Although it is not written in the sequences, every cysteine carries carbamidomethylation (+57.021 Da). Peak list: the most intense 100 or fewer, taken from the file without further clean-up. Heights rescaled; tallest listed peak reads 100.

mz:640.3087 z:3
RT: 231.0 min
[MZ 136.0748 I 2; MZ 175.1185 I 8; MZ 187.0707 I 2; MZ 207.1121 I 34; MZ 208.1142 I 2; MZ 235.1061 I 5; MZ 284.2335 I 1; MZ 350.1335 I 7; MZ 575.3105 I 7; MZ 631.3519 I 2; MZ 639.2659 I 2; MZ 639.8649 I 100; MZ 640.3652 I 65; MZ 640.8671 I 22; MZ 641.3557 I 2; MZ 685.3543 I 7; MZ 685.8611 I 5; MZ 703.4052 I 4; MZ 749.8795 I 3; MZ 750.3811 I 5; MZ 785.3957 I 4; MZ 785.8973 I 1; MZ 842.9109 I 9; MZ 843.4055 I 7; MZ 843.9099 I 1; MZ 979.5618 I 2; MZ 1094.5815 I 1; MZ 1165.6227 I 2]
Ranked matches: {"SFDAEGFADYLKGLTER": "99%"}
Mods: none; Elemental formula: C86H127N21O29; Calculated mass: 1917.9109 Da; Precursor error: -3.4 ppm; Intensity explained: 38%; Backbone bonds with an ion: 10 of 16; Protein match: Enolase (eno, Q88MF9); Residues: 266-282; Species: Pseudomonas putida; Measured neutral mass: 1917.904 Da; Residues the ladder does not order: S1-F2, G6-F7, Y10-L11, G13-E16
Assigned peaks:
m/z 136.0748: Y immonium
m/z 175.1185: y1
m/z 187.0707: internal DA
m/z 207.1121: a2
m/z 208.1142: a2 isotope
m/z 235.1061: b2
m/z 350.1335: b3
m/z 575.3105: y5
m/z 685.3543: y12 2+
m/z 685.8611: y12 2+ isotope
m/z 703.4052: y6
m/z 749.8795: y13 2+
m/z 750.3811: y13 2+ isotope
m/z 785.3957: y14 2+
m/z 785.8973: y14 2+ isotope
m/z 842.9109: y15 2+
m/z 843.4055: y15 2+ isotope
m/z 843.9099: y15 2+ 2nd isotope
m/z 979.5618: y8
m/z 1094.5815: y9
m/z 1165.6227: y10

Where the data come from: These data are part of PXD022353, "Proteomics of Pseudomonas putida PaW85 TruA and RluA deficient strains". Sample organism: Pseudomonas putida KT2440. Conditions of this sample: strain: PaW85 (KT2440 isogenic); material: whole cells; genotype: wild type; medium: M9 glucose + casamino acids; time: mid-log phase. The proteins underwent trypsin digestion. The data come from LTQ Orbitrap XL.